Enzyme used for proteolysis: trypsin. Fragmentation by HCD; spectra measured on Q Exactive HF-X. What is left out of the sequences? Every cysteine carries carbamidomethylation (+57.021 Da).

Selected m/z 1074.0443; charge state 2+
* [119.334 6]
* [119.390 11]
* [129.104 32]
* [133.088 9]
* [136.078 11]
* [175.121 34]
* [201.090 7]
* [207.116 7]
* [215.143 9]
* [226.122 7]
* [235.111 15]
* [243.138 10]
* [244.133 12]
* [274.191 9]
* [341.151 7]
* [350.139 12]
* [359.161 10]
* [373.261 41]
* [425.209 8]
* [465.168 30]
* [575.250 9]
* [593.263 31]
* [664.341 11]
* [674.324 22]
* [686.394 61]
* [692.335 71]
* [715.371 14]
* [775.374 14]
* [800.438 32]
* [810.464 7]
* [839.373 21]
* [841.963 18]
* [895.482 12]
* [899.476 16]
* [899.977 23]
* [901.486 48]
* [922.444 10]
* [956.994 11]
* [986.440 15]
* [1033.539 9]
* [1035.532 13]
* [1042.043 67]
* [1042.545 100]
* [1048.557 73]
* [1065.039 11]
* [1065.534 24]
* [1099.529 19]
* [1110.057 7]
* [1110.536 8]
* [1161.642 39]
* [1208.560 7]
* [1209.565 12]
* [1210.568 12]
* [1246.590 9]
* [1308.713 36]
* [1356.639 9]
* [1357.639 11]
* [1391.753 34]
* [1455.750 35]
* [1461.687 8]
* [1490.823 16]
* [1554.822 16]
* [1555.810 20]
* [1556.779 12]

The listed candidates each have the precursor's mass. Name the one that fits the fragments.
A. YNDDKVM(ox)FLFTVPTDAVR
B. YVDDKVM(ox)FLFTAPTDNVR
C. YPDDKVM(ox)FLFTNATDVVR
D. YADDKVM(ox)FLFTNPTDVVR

YADDKVM(ox)FLFTNPTDVVR, option D. For the b and y ions, the match counts are 2 for A, 2 for B, 4 for C and 25 for D.

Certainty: 0.99
Labelled peaks:
  1042.545 p-CH4SO++ isotope
  1048.557 y(9)+
  692.335 b(6)+
  1042.043 p-CH4SO++
  686.394 y(6)+
  901.486 y(8)+
  373.261 y(3)+
  1161.642 y(10)+
  1308.713 y(11)+
  1455.750 y(12)+
  1391.753 y(12)-CH4SO+
  175.121 y(1)+
  800.438 y(7)+
  593.263 b(5)+
  465.168 b(4)+
  1065.534 p-NH3++
  899.977 y(15)++ isotope
  674.324 b(11)++
  839.373 b(7)+
  1099.529 b(9)+
  841.963 y(14)++
  1554.822 y(13)+
  899.476 y(15)++
  1490.823 y(13)-CH4SO+
  986.440 b(8)+
  235.111 b(2)+
  775.374 b(7)-CH4SO+
  1035.532 b(9)-CH4SO+
  244.133 internal DK
  350.139 b(3)+
  1065.039 p-H2O++
  136.078 imm. Y
  956.994 y(16)++
  664.341 a(6)+
  922.444 b(8)-CH4SO+
  359.161 internal DDK
  274.191 y(2)+
  1246.590 b(10)+
  575.250 b(5)-H2O+
  1461.687 b(12)+
  207.116 a(2)+